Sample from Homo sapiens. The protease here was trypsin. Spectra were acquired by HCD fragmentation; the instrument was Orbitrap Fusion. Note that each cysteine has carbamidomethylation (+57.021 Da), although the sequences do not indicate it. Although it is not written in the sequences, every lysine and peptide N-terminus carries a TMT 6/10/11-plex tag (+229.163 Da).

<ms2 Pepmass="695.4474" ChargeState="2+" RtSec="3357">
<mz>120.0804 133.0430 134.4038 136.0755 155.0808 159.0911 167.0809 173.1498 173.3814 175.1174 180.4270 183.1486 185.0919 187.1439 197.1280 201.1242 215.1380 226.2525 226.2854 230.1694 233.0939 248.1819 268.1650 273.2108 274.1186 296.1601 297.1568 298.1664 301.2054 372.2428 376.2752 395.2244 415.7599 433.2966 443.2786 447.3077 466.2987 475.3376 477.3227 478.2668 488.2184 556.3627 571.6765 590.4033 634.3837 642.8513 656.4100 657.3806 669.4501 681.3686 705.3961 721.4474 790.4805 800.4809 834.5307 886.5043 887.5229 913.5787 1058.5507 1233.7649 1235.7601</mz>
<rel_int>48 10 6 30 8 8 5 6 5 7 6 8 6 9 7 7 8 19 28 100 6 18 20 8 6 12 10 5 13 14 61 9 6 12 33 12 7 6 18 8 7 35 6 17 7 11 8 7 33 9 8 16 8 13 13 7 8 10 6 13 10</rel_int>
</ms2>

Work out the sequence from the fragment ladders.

The neutral mass is 1388.880 Da for the 2+ precursor at m/z 695.4474.

y ladder, read from the C-terminal end, beginning with water plus a proton (19.018):
y1 376.2752: +357.2574 = K(+229.16)
y2 477.3227: +101.0475 = T
y3 590.4033: +113.0806 = L/I
y4 721.4474: +131.0441 = M
y5 834.5307: +113.0833 = L/I
Step from the final y ion to the whole peptide (MH+): 555.36 = unidentified residues

b series, read from the N-terminus, starting from a proton (1.007):
b1 301.2054: +300.1981 = A with the terminal +229.16
b2 372.2428: +71.0374 = A
b3 443.2786: +71.0358 = A
b4 556.3627: +113.0841 = L/I
b5 669.4501: +113.0874 = L/I
b6 800.4809: +131.0308 = M
b7 913.5787: +113.0978 = L/I
Taking water and the last b ion from MH+ leaves 458.30 = a gap, perhaps K(+229.16) + T

Sequence matched: AAALLMLTK (theoretical mass 1388.883 Da). Telling L from I takes more than these masses.

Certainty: very high
Fragment annotation:
- cleaved tag, 230.1694
- a1, 273.2108
- b1, 301.2054
- b2, 372.2428
- y1, 376.2752
- b3, 443.2786
- y2, 477.3227
- b4, 556.3627
- y3, 590.4033
- b5, 669.4501
- y4, 721.4474
- b6, 800.4809
- y5, 834.5307
- b7, 913.5787